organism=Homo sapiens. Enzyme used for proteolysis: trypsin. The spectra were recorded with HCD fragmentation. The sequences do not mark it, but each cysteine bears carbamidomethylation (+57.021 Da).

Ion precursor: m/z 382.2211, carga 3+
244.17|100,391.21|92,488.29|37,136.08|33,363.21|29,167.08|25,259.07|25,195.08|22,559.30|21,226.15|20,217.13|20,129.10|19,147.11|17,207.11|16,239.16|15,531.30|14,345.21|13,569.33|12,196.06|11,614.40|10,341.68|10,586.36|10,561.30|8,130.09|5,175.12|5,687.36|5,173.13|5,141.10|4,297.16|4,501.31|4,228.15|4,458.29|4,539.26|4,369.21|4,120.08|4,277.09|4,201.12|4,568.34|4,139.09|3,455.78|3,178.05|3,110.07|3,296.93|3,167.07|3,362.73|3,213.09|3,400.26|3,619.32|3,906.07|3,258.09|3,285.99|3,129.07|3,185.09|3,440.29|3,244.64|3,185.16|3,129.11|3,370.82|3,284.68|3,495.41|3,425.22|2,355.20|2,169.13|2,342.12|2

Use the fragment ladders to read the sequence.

Precursor m/z 382.2211, charge 3+, neutral mass 1143.641 Da.

y series, read from the C-terminus, beginning at water plus a proton (19.018):
y1 147.11: +128.09 = K
y2 244.17: +97.06 = P
y3 345.21: +101.04 = T
y4 458.29: +113.08 = L/I
y5 586.36: +128.07 = Q
Going from the last y ion to the whole peptide (MH+): 558.29 = unidentified residues

b series, N-terminal end first, starting from the mass of a proton (1.007):
b2 228.15: +227.14 = possibly A + R, or L/I + N, or Q + V
b3 391.21: +163.06 = Y
b5 559.30: +168.09 = possibly A + P
b6 687.36: +128.06 = Q

So far the sequence reads [227.14]Y[168.09]QLTPK, with masses in place of the unread parts. L = Leu or Ile.

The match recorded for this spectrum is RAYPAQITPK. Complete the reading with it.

227.14 = RA (calculated 227.138)
168.09 = PA (calculated 168.090)
Total: 1143.640 Da calculated, 1143.641 Da from the precursor.

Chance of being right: 0.99
Peak assignments:
147.11: y1
244.17: y2
345.21: y3
458.29: y4
586.36: y5
228.15: b2
391.21: b3
244.64: b4²⁺
559.30: b5
687.36: b6
129.10: y1-H2O
130.09: y1-NH3
226.15: y2-H2O
440.29: y4-H2O
568.34: y5-H2O
569.33: y5-NH3
284.68: y5-H2O²⁺
369.21: y7-NH3²⁺
363.21: a3
531.30: a5
297.16: internal-PAQ
136.08: Y immonium